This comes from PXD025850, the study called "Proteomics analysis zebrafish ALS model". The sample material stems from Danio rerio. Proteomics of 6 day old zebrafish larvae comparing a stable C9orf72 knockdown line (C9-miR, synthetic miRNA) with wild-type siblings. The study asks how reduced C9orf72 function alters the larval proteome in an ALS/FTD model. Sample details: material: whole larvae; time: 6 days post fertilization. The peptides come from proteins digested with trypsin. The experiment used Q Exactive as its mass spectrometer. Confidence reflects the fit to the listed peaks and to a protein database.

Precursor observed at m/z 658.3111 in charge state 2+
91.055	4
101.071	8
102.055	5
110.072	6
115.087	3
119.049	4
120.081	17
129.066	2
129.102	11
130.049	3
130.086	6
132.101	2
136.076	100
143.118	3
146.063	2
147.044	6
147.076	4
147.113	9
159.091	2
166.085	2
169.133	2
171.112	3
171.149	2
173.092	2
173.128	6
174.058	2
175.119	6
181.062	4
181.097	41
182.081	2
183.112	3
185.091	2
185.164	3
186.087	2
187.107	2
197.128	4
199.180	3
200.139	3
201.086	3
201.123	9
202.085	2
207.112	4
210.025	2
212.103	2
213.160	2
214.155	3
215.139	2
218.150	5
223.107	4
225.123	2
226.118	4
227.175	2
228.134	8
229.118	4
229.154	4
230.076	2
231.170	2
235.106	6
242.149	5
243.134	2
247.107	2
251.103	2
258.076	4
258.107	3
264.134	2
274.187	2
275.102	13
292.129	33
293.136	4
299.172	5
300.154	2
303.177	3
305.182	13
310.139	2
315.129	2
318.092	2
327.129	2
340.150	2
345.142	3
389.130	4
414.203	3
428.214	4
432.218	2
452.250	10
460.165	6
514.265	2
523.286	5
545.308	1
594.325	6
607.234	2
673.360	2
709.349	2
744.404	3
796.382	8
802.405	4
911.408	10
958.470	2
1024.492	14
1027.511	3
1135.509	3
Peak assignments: 147.113 -> y1 +K, 218.150 -> y2 +A, 305.182 -> y3 +S, 452.250 -> y4 +F, 523.286 -> y5 +A, 594.325 -> y6 +A, 709.349 -> y7 +D, 796.382 -> y8 +S, 911.408 -> y9 +D, 1024.492 -> y10 +I, 292.129 -> b2 +YQ, 129.102 -> y1-H2O, 130.086 -> y1-NH3, 200.139 -> y2-H2O, 201.123 -> y2-NH3, 275.102 -> b2-NH3, 264.134 -> a2, 207.112 -> internal FS-CO, 214.155 -> internal QI-CO, 229.118 -> internal ID, 235.106 -> internal FS, 242.149 -> internal QI, 258.107 -> internal DAA, 318.092 -> internal DSD, 345.142 -> internal SDAA, 389.130 -> internal DSDA, 101.071 -> imm. Q, 120.081 -> imm. F, 136.076 -> imm. Y
Best candidate: YQIDSDAAFSAK, probability 0.99
Modifications: none
Precursor mass error: -1.2 ppm
Source protein: Non-selective voltage-gated ion channel VDAC1 (vdac1, Q6NWC1)
Location: 225-236
Organism: Danio rerio
Precursor neutral mass: 1314.608 Da
Residues the ladder does not order: Y1-Q2